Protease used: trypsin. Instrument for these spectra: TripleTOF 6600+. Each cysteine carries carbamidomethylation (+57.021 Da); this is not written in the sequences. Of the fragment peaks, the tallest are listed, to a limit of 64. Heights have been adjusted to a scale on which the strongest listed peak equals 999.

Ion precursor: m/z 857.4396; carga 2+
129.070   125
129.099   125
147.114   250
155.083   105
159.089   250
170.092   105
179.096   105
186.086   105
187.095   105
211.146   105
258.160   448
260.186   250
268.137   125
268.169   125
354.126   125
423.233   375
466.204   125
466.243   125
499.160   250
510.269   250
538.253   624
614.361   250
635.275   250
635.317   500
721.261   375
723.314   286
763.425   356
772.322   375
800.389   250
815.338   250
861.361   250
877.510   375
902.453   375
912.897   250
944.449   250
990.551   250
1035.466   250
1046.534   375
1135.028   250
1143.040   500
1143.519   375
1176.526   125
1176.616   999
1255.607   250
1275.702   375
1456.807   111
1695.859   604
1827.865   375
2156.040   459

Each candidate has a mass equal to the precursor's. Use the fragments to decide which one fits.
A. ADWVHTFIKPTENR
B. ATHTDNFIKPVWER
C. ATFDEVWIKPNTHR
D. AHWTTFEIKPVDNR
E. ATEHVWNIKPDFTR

The answer is E. Ion types: b and y; matched: 0 for A, 0 for B, 0 for C, 0 for D and 7 for E.

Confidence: near certain, 99%
What each peak is: 155.083 -> b2-H2O, 159.089 -> W immonium, 258.160 -> y2-H2O, 423.233 -> y3, 510.269 -> a5, 538.253 -> b5, 635.317 -> y5, 763.425 -> y6, 990.551 -> y8, 1176.616 -> b10, 1275.702 -> y10